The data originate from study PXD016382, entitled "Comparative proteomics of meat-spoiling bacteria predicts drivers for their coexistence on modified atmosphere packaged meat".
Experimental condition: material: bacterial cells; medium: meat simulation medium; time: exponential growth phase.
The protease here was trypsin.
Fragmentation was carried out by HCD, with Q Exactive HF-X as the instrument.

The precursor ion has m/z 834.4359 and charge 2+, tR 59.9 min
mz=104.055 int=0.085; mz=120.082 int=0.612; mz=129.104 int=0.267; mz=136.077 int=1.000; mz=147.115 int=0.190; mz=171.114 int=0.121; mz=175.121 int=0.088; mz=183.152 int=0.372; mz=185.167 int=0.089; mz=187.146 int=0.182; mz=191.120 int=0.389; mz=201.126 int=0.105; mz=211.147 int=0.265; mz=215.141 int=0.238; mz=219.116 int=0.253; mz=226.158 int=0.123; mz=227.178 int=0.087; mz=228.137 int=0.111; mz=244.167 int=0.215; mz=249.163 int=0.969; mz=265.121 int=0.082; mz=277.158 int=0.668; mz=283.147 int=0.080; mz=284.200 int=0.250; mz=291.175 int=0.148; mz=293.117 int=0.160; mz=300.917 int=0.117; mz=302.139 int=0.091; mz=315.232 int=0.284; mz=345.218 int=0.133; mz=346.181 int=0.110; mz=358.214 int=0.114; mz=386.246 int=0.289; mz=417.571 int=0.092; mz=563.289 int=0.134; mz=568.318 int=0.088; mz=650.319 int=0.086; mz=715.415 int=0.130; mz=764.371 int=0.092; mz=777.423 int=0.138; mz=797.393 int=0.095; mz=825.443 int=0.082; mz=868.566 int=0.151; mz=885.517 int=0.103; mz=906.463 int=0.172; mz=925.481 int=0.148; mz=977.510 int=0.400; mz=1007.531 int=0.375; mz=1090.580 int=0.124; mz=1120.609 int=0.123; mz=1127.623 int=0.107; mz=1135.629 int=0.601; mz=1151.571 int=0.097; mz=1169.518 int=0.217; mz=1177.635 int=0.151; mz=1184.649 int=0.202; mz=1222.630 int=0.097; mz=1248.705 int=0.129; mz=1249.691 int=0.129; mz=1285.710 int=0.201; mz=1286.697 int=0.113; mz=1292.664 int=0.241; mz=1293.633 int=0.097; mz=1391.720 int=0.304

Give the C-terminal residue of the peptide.
Lysine [K].

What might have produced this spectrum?
YIVDSLAETLSMTPK
Reliability: 90%

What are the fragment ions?
m/z 136.077: Imm-Y
m/z 249.163: a(2)
m/z 277.158: b(2)
m/z 977.510: y(9)
m/z 1391.720: y(13)
m/z 129.104: y(1)-18
m/z 1292.664: y(12)
m/z 244.167: y(2)
m/z 147.115: y(1)
m/z 906.463: y(8)
m/z 1177.635: y(11)
m/z 777.423: y(7)
m/z 563.289: y(5)
m/z 345.218: y(3)
m/z 1090.580: y(10)
m/z 226.158: y(2)-18
m/z 358.214: b(3)-18
m/z 302.139: int. VDS
m/z 104.055: Imm-M
m/z 825.443: parent-18^2

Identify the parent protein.
TatD family hydrolase (KII88_09495, A0AB35G1M3, Leuconostoc gelidum), residues 233 to 247.

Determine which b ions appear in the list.
b2.

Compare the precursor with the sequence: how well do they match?
Calculated m/z: 834.4317; error: +5.1 ppm.